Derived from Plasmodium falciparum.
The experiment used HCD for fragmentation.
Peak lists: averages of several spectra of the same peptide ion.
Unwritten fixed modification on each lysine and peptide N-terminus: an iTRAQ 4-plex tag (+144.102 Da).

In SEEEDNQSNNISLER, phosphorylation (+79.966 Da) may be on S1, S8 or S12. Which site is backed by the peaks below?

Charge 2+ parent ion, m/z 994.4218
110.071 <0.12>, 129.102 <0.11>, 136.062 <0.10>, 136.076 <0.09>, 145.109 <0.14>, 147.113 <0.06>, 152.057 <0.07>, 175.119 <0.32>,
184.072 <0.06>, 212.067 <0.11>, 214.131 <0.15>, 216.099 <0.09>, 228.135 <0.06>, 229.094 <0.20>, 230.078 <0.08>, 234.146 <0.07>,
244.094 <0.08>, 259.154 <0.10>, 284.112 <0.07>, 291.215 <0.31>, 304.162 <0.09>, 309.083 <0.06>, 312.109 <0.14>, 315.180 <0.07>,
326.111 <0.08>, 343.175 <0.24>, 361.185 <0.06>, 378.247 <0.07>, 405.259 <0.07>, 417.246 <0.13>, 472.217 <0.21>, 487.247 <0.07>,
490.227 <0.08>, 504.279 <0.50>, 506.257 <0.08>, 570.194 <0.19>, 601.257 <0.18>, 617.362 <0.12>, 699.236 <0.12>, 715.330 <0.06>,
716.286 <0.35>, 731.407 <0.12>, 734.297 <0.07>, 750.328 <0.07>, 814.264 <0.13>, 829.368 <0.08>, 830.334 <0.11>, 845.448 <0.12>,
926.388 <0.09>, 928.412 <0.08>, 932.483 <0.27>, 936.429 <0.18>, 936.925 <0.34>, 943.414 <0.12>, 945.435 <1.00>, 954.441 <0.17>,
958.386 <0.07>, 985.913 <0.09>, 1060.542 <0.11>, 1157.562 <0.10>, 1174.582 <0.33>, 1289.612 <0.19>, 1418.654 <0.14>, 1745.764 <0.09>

b3 at 570.194, y8 at 932.483 and y10 at 1174.582 can be matched with the modification on S1, but not with it on S8. The signal assigned to y4 at 504.279, y8 at 932.483 and y10 at 1174.582 is compatible with S1 and not with S12. The modification is placed on S1, which gives S(ph)EEEDNQSNNISLER.

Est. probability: 0.99
Fragment assignments: {"175.119": "y1", "304.162": "y2", "417.246": "y3", "504.279": "y4", "617.362": "y5", "731.407": "y6", "845.448": "y7", "932.483": "y8", "1060.542": "y9", "1174.582": "y10", "1289.612": "y11", "1418.654": "y12", "312.109": "b1", "570.194": "b3", "699.236": "b4", "814.264": "b5", "1157.562": "y10-NH3", "343.175": "b2-H3PO4", "472.217": "b3-H3PO4", "601.257": "b4-H3PO4", "716.286": "b5-H3PO4", "830.334": "b6-H3PO4", "958.386": "b7-H3PO4", "284.112": "a1", "945.435": "parent-H3PO4(2+)", "985.913": "parent-NH3(2+)", "216.099": "internal QS", "228.135": "internal NI", "229.094": "internal NN", "230.078": "internal DN", "145.109": "tag ion"}